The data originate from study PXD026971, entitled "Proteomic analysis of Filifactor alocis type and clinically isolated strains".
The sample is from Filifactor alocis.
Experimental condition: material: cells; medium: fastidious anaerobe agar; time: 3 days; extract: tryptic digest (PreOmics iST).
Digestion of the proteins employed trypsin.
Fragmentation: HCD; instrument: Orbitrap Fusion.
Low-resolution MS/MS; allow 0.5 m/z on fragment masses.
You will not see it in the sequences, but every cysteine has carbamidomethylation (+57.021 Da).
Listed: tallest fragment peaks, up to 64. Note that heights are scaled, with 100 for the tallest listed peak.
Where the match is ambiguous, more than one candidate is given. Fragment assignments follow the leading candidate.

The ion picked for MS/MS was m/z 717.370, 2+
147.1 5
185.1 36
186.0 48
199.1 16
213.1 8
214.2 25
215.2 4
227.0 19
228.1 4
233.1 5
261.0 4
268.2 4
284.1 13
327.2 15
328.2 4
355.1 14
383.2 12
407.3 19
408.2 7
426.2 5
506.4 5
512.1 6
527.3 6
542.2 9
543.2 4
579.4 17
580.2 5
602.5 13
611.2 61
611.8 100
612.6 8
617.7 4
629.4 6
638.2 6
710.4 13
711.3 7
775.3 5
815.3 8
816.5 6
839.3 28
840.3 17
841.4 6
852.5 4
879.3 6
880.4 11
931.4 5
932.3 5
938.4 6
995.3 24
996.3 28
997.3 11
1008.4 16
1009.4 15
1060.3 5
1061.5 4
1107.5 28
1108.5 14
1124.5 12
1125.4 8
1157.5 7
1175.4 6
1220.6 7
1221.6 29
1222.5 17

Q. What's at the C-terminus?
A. That is lysine (K).

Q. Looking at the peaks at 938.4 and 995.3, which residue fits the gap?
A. A difference of 56.9 is observed; it matches glycine (G), residue mass 57.0.

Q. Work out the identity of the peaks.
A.
y1 +K 147.1
y3 +PY 407.3
y4 +V 506.4
y6 +GM[Oxidation] 710.4
y7 +E 839.3
y8 +V 938.4
y9 +G 995.3
y11 +PE 1221.6
y11^2 611.8
b2 +LV 213.1
y10-NH3 1107.5
y11-H2O^2 602.5
a2 185.1
y10 or b11 1124.5
y3 isotope 408.2
y6 isotope 711.3
y7 isotope 840.3
y10-NH3 isotope 1108.5
y11 isotope 1222.5

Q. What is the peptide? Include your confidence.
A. LVPEGVEGM[Oxidation]VPYK (near certain)

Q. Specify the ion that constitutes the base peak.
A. m/z 611.8: y11^2, the last 11 residues (PEGVEGMVPYK), charge 2+.

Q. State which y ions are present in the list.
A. y1, y3, y4, y6, y7, y8, y9 and y11.

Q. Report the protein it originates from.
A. Inosine-5'-monophosphate dehydrogenase (guaB, D6GQT6), residues 409 to 421.